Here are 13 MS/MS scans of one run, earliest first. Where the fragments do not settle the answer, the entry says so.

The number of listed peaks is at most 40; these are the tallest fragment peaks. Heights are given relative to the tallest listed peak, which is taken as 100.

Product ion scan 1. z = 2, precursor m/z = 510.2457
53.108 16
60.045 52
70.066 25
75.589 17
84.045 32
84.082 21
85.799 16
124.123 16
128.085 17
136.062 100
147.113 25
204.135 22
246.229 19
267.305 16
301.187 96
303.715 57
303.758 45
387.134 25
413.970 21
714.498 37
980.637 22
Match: QQM[Oxidation]VSEPGK
Est. probability: 90%
Cleavages seen: 3 of 8 | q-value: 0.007 | Neutral mass: 1018.477 Da
Peaks accounted for:
y1: 147.113
y2: 204.135
y3: 301.187
b3-NH3: 387.134
imm. S: 60.045
imm. P: 70.066
imm. E-H2O: 84.045
imm. K-NH3: 84.082

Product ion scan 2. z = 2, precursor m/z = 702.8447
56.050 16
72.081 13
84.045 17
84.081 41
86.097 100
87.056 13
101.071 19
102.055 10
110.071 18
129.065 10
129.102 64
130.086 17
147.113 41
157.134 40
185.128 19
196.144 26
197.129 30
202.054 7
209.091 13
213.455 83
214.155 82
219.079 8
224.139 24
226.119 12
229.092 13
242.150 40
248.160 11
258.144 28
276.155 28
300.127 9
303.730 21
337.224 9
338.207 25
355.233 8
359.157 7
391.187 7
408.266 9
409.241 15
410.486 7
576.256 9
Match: QILAM[Oxidation]QQNADEK
Est. probability: 99%
Cleavages seen: 5 of 11 | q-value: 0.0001 | Neutral mass: 1403.675 Da
Peaks accounted for:
y1: 147.113
y2: 276.155
y5: 576.256
b2: 242.150
b3: 355.233
y1-H2O: 129.102
y1-NH3: 130.086
y2-H2O: 258.144
b2-H2O: 224.139
b3-H2O: 337.224
b3-NH3: 338.207
b4-NH3: 409.241
a1: 101.071
a2: 214.155
int LA-CO: 157.134
int LA: 185.128
int AM[Oxidation]: 219.079
imm. E-H2O: 84.045
imm. K-NH3: 84.081
imm. L/I: 86.097
imm. N: 87.056
imm. E: 102.055

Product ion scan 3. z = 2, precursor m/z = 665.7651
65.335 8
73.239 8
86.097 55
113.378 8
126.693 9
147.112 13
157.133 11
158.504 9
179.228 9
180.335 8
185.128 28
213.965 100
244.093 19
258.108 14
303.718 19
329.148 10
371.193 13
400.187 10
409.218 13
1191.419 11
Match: AGDM[Oxidation]SADEEFSR
Est. probability: 60%
Neutral mass: 1329.516 Da
Peaks accounted for:
y3: 409.218
b3: 244.093

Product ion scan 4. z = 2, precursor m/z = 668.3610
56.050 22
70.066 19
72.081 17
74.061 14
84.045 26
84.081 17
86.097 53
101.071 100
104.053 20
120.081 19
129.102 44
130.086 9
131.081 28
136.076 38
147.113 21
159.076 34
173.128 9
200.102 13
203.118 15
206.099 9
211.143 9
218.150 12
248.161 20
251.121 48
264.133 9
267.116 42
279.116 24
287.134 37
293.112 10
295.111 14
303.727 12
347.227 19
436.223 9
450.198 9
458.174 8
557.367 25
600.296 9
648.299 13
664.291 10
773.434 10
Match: SAQYLSEPIVTK
Est. probability: 99%
Cleavages seen: 8 of 11 | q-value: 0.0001 | Neutral mass: 1334.707 Da
Peaks accounted for:
y1: 147.113
y2: 248.161
y3: 347.227
y5: 557.367
y7: 773.434
b2: 159.076
b3: 287.134
b4: 450.198
y1-H2O: 129.102
y1-NH3: 130.086
a2: 131.081
imm. P: 70.066
imm. V: 72.081
imm. T: 74.061
imm. E-H2O: 84.045
imm. K-NH3: 84.081
imm. L/I: 86.097
imm. Q: 101.071
imm. Y: 136.076

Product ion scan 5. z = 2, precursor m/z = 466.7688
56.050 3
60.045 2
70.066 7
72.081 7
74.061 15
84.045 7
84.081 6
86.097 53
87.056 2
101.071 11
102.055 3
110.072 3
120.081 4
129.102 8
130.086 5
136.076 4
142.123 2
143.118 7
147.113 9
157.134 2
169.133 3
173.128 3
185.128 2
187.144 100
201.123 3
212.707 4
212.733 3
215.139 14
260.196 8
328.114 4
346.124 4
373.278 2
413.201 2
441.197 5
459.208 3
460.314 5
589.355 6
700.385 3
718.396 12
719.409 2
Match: TLEESLLK
Est. probability: 99%
Cleavages seen: 6 of 7 | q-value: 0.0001 | Neutral mass: 931.523 Da
Peaks accounted for:
y1: 147.113
y2: 260.196
y3: 373.278
y4: 460.314
y5: 589.355
y6: 718.396
b2: 215.139
y1-H2O: 129.102
y1-NH3: 130.086
y6-H2O: 700.385
a1: 74.061
a2: 187.144
int SL-CO: 173.128
int SL: 201.123
int EES-H2O: 328.114
int EES: 346.124
int LEES: 459.208
imm. S: 60.045
imm. E-H2O: 84.045
imm. K-NH3: 84.081
imm. L/I: 86.097
imm. E: 102.055

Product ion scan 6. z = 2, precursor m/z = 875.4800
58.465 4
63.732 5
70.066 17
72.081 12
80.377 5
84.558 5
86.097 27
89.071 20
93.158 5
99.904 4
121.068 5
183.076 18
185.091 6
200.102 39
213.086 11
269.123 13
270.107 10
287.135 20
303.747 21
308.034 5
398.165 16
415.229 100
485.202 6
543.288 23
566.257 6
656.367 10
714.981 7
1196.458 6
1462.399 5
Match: AQSPDGQVIVVLGAPGNK
Est. probability: 90%
Cleavages seen: 5 of 17 | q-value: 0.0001 | Neutral mass: 1748.945 Da
Peaks accounted for:
y4: 415.229
y6: 543.288
y7: 656.367
b2: 200.102
b3: 287.135
b2-NH3: 183.076
b3-H2O: 269.123
b3-NH3: 270.107
int SP: 185.091
int PD: 213.086
int PDGQ: 398.165
imm. P: 70.066
imm. V: 72.081
imm. L/I: 86.097

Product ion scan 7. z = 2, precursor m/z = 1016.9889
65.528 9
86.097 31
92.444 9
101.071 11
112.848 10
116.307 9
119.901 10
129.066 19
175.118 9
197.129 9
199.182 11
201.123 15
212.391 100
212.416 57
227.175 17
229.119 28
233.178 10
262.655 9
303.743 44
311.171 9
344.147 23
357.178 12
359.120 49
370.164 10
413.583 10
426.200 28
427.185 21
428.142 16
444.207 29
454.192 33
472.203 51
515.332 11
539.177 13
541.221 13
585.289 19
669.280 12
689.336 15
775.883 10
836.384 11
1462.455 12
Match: GADDLLSQPASAAFGTNQNR
Est. probability: 90%
Cleavages seen: 6 of 19 | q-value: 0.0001 | Neutral mass: 2031.963 Da
Peaks accounted for:
y1: 175.118
y6: 689.336
b2: 129.066
b4: 359.120
b5: 472.203
b6: 585.289
b5-H2O: 454.192
a2: 101.071
a5: 444.207
int DDL: 344.147
imm. L/I: 86.097

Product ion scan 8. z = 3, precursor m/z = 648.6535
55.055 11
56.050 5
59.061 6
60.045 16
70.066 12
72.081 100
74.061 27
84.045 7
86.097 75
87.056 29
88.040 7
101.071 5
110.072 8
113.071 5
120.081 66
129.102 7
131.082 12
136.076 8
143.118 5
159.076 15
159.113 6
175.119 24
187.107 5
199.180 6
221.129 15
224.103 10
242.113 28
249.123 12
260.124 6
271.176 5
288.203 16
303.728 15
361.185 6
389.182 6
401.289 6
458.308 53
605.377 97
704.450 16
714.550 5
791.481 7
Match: ASTFTGSASDNNSVFGILR
Est. probability: 99%
Cleavages seen: 9 of 18 | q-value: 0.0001 | Neutral mass: 1942.939 Da
Peaks accounted for:
y1: 175.119
y2: 288.203
y3: 401.289
y4: 458.308
y5: 605.377
y6: 704.450
y7: 791.481
b2: 159.076
b3: 260.124
y2-NH3: 271.176
b3-H2O: 242.113
b4-H2O: 389.182
a2: 131.082
int SV-CO: 159.113
int SV: 187.107
int TF-CO: 221.129
int TF: 249.123
imm. S: 60.045
imm. V: 72.081
imm. T: 74.061
imm. L/I: 86.097
imm. N: 87.056
imm. D: 88.040
imm. F: 120.081

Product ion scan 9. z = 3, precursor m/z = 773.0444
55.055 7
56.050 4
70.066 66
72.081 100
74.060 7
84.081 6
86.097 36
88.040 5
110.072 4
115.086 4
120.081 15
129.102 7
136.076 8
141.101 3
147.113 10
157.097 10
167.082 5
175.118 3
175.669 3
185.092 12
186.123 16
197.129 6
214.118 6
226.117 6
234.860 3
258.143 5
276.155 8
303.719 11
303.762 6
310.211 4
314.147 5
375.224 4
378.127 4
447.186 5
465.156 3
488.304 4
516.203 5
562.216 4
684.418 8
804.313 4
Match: DREDATDAVPSFDDVPVLVEK
Est. probability: 90%
Cleavages seen: 6 of 20 | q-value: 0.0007 | Neutral mass: 2316.111 Da
Peaks accounted for:
y1: 147.113
y1^2+: 74.060
y2: 276.155
y3: 375.224
y4: 488.304
y6: 684.418
b4: 516.203
y1-H2O: 129.102
y2-H2O: 258.143
a1: 88.040
int PS-CO: 157.097
int PS-H2O: 167.082
int PS: 185.092
int VP: 197.129
int PVL: 310.211
int FDD: 378.127
int PSFD: 447.186
int PSFDD: 562.216
imm. P: 70.066
imm. V: 72.081
imm. K-NH3: 84.081
imm. L/I: 86.097
imm. F: 120.081

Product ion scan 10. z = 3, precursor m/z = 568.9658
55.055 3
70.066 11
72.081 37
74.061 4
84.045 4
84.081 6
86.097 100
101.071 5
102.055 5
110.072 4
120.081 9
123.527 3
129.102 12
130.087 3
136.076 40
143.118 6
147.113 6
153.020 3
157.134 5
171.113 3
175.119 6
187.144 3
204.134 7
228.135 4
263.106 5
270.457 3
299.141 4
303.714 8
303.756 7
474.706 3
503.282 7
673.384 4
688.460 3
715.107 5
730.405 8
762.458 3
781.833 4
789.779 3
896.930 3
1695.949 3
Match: ENEVGVYALGGLGEIGK
Est. probability: 90%
Cleavages seen: 5 of 16 | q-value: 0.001 | Neutral mass: 1703.876 Da
Peaks accounted for:
y1: 147.113
y1^2+: 74.061
y2: 204.134
y5: 503.282
y7: 673.384
y8: 730.405
y1-H2O: 129.102
y1-NH3: 130.087
a1: 102.055
int LG-CO: 143.118
int LG: 171.113
int LGG: 228.135
imm. V: 72.081
imm. E-H2O: 84.045
imm. K-NH3: 84.081
imm. L/I: 86.097
imm. Y: 136.076

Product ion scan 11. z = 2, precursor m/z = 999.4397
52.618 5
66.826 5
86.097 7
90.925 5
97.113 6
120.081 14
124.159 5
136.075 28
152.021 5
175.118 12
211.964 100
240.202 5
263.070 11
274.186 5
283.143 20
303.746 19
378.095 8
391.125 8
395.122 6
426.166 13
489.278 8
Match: YFDM[Oxidation]DQVFNDAFNTVR
Est. probability: 90%
Cleavages seen: 4 of 15 | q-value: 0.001 | Neutral mass: 1996.865 Da
Peaks accounted for:
y1: 175.118
y2: 274.186
y4: 489.278
b3: 426.166
a2: 283.143
int DM[Oxidation]D: 378.095
int M[Oxidation]DQ: 391.125
imm. F: 120.081
imm. Y: 136.075

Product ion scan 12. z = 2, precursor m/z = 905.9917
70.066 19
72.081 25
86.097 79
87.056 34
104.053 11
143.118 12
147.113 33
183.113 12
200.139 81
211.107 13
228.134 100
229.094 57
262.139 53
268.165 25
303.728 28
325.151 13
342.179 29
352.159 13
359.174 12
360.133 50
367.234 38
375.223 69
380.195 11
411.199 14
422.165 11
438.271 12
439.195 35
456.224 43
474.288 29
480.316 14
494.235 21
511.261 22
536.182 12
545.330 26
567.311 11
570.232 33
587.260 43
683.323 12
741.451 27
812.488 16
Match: NLNNMLGLEAPVAVIDK
Est. probability: 99%
Cleavages seen: 11 of 16 | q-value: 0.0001 | Neutral mass: 1809.969 Da
Peaks accounted for:
y1: 147.113
y2: 262.139
y3: 375.223
y4: 474.288
y5: 545.330
y7: 741.451
y8: 812.488
b2: 228.134
b3: 342.179
b4: 456.224
b5: 587.260
b2-NH3: 211.107
b3-NH3: 325.151
b4-NH3: 439.195
b5-NH3: 570.232
b6-NH3: 683.323
a1: 87.056
a2: 200.139
int NN: 229.094
int APV: 268.165
int NML: 359.174
int NNM: 360.133
int PVAV: 367.234
int PVAVI: 480.316
imm. P: 70.066
imm. V: 72.081
imm. L/I: 86.097
imm. M: 104.053

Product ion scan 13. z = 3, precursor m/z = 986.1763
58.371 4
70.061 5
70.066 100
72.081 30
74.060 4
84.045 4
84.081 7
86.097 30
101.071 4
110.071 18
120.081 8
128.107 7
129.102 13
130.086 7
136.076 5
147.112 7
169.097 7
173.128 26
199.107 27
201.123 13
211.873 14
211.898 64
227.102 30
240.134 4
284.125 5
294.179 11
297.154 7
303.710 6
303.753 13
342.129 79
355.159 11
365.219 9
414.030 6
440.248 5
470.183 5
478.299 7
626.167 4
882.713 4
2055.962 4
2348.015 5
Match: VTPEDPAADLVGGFELAHLSYPAQLAFK
Est. probability: 60%
Neutral mass: 2955.507 Da
Peaks accounted for:
y1: 147.112
y1^2+: 74.060
y2: 294.179
y3: 365.219
y4: 478.299
b2: 201.123
y1-H2O: 129.102
y1-NH3: 130.086
a2: 173.128
int PA: 169.097
int TP: 199.107
int PE: 227.102
int PAA: 240.134
int DPA: 284.125
int PAQ: 297.154
int PED: 342.129
int DPAA: 355.159
imm. P: 70.066
imm. V: 72.081
imm. E-H2O: 84.045
imm. K-NH3: 84.081
imm. L/I: 86.097
imm. Q: 101.071
imm. H: 110.071
imm. F: 120.081
imm. Y: 136.076

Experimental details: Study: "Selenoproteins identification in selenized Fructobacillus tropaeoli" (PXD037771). The analysed material came from Fructobacillus tropaeoli. The study examines how the lactic acid bacterium Fructobacillus tropaeoli CRL 2034 makes selenoproteins. Cells were grown with 0 or 5 ppm selenium, and their cell-free extracts were separated by size-exclusion chromatography with selenium detection by ICP-MS. The main selenium peak was then digested and analysed by shotgun proteomics. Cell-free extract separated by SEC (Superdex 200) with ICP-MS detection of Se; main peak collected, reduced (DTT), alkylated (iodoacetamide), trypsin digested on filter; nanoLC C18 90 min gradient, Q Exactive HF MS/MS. Experimental condition: strain: CRL 2034; material: cell-free extract; medium: MRSf; time: 24 h growth; extract: size-exclusion chromatography selenium peak fraction, trypsin digest. The digest was prepared with trypsin. The instrument in this experiment was Q Exactive HF; ions were fragmented by HCD.